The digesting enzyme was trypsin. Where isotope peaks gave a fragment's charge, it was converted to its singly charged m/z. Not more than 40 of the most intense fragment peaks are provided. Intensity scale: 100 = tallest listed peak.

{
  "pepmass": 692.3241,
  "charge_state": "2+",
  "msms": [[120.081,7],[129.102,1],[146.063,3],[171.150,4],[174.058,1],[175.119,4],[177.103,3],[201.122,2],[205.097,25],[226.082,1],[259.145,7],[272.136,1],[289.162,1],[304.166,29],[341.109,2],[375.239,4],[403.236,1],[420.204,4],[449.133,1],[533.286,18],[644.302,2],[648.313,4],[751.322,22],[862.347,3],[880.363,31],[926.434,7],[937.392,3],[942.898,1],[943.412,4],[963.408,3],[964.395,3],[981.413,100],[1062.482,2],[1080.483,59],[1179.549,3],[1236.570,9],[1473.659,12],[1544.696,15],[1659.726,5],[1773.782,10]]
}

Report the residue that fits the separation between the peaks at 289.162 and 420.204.
Observed 131.042, residue mass 131.040, matched to methionine (M).

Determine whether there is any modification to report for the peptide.
No, nothing to report.

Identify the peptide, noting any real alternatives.
1. FGVVTECDIMNR, 99%

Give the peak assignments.
* 175.119 = y1
* 289.162 = y2
* 420.204 = y3
* 533.286 = y4
* 648.313 = y5
* 751.322 = y6
* 880.363 = y7
* 981.413 = y8
* 1080.483 = y9
* 1179.549 = y10
* 1236.570 = y11
* 205.097 = b2
* 304.166 = b3
* 403.236 = b4
* 272.136 = y2-17
* 862.347 = y7-18
* 963.408 = y8-18
* 964.395 = y8-17
* 177.103 = a2
* 375.239 = a4
* 201.122 = internal-VT
* 449.133 = internal-TECD
* 120.081 = Imm-F

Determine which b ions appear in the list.
b2, b3 and b4.

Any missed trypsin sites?
There are none.

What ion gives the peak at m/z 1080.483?
That's y9 at m/z 1080.483, in other words the last 9 residues (VTECDIMNR), charge 1+.